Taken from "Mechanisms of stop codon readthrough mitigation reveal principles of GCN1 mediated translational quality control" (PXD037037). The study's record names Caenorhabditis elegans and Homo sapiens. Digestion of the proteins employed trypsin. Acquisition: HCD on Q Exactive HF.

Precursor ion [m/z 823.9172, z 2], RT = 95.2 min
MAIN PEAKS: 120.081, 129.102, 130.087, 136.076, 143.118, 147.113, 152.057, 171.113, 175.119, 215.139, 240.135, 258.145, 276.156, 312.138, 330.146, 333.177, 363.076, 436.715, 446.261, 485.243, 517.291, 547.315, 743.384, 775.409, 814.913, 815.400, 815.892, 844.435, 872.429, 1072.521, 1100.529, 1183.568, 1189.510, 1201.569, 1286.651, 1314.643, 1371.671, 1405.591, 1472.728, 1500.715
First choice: RVNFPEEPMTLGEK
Est. probability: 0.99
Modified residues: none; Formula: C72H115N19O23S; Organism: Caenorhabditis elegans; Precursor neutral mass: 1645.820 Da; Order taken from the database: R1-F4, P5-E6
Labelled peaks:
147.113  y1
276.156  y2
333.177  y3
446.261  y4
547.315  y5
775.409  y7
517.291  b4
743.384  b6
872.429  b7
436.715  b7²⁺
485.243  b8²⁺
1100.529  b9
1201.569  b10
1314.643  b11
1371.671  b12
1500.715  b13
129.102  y1-H2O
130.087  y1-NH3
258.145  y2-H2O
1472.728  y13-H2O
1183.568  b10-H2O
844.435  a7
1072.521  a9
1286.651  a11
814.913  prec-H2O²⁺
815.400  prec-NH3²⁺
143.118  int. LG-CO
171.113  int. LG
215.139  int. TL
120.081  imm. F